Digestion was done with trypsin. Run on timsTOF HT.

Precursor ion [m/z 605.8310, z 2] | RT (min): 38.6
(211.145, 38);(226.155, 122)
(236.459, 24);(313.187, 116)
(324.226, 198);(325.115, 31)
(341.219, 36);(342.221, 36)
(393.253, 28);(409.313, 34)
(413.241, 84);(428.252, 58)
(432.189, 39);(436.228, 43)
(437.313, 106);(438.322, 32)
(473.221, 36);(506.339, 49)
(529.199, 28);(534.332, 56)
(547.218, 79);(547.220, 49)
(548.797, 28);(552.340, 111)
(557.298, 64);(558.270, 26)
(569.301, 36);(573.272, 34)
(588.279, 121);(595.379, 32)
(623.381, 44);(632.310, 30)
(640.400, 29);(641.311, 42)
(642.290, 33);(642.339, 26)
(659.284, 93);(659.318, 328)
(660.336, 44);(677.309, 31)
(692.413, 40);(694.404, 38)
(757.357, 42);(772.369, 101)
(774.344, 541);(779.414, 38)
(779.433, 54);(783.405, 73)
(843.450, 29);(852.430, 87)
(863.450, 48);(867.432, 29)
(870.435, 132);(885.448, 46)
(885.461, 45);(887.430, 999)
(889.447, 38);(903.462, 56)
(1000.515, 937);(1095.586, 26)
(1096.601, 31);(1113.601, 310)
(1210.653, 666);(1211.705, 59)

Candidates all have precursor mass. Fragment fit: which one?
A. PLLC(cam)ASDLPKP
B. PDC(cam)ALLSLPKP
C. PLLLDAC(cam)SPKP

PLLLDAC(cam)SPKP, choice C.

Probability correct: 99%
Labelled peaks:
211.145 → b2
226.155 → y2-H2O
313.187 → SPK internal
324.226 → b3
341.219 → y3
413.241 → LLDA internal
428.252 → y4
437.313 → b4
473.221 → C(cam)SPK internal
534.332 → b5-H2O
548.797 → y10-NH3++
552.340 → b5
557.298 → y10++
588.279 → y5
595.379 → a6
623.381 → b6
641.311 → y6-H2O
642.290 → y6-NH3
659.318 → y6
774.344 → y7
783.405 → b7
852.430 → b8-H2O
870.435 → b8
887.430 → y8
1000.515 → y9
1095.586 → b10
1113.601 → y10
1210.653 → precursor